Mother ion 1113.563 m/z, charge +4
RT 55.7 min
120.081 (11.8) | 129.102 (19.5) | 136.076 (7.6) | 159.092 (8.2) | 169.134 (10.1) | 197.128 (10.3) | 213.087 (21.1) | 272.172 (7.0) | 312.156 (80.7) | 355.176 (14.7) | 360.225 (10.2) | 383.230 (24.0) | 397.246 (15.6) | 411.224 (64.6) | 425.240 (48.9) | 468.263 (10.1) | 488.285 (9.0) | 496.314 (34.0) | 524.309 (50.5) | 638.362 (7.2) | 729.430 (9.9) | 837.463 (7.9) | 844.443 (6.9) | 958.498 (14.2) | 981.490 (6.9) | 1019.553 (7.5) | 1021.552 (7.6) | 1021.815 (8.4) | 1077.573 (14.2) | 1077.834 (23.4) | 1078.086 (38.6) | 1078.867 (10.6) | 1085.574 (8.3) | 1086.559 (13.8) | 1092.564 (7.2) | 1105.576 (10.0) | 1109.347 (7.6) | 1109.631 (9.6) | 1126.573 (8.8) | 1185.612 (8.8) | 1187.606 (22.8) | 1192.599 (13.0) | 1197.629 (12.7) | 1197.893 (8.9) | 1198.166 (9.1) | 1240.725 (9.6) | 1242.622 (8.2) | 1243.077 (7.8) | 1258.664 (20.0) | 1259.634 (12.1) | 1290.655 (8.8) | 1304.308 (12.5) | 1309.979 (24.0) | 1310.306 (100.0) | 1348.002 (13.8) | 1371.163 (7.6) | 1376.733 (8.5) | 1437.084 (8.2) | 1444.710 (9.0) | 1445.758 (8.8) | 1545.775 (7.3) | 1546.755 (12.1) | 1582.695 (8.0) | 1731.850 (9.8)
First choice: VPDVIPAWLGLQAYGMKDLETADKYMTWATQNDQLQNVK
Confidence: 90%
Alternatives: nothing close
Mods: none
Chemical formula: C200H308N50O61S2
Calculated mass: 4450.1977 Da
Assignments:
* 129.102 = y1-H2O
* 136.076 = immonium Y
* 159.092 = immonium W
* 169.134 = a2
* 197.128 = b2
* 312.156 = b3
* 355.176 = internal PAW
* 360.225 = y3
* 383.230 = a4
* 411.224 = b4
* 425.240 = internal PDVI
* 468.263 = internal IPAW
* 488.285 = y4
* 496.314 = a5
* 524.309 = b5
* 729.430 = y6
* 844.443 = y7
* 958.498 = y8
* 1086.559 = y9
* 1187.606 = y10
* 1242.622 = b23++
* 1309.979 = y34+++
* 1310.306 = y34+++ isotope
* 1444.710 = y12
* 1545.775 = y13

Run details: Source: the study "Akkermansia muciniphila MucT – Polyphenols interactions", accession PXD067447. Source species: Akkermansia muciniphila ATCC BAA-835. Experimental condition: strain: MucT (ATCC BAA-835); material: cells; medium: basal medium; treatment: vehicle control; time: 21 h. Digested with trypsin. The mass spectrometer used was Orbitrap Exploris 480, with HCD as the fragmentation method.